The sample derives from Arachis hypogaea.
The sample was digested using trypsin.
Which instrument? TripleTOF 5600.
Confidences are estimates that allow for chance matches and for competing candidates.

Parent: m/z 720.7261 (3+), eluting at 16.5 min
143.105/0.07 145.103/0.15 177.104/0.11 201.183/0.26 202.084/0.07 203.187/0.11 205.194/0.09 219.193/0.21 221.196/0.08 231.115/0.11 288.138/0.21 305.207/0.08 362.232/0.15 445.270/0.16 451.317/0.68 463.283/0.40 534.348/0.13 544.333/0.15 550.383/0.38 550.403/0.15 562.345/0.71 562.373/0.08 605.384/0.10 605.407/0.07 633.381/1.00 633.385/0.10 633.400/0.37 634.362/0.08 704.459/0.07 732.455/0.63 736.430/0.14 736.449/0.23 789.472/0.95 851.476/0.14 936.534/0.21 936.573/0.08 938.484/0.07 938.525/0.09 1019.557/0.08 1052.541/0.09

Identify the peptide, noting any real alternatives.
(itraq8)-GTVAVGFTANSDGEVK(itraq8)
Confidence: very high
Other candidates: none in contention

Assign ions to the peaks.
{"b1": 362.232, "b2-18": 445.270, "y1": 451.317, "b2": 463.283, "a3": 534.348, "b3-18": 544.333, "y2": 550.383, "b3": 562.345, "b4": 633.385, "a5": 704.459, "b5": 732.455, "y4": 736.449, "b6": 789.472, "y5": 851.476, "b7": 936.534, "y7": 1052.541}

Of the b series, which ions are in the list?
b1, b2, b3, b4, b5, b6 and b7.

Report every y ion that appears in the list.
y1, y2, y4, y5 and y7.

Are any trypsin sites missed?
Zero missed sites.

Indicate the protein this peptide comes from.
monodehydroascorbate reductase (NADH) (Ahy_A02g005596, A0A445E7N6), residues 224 to 239.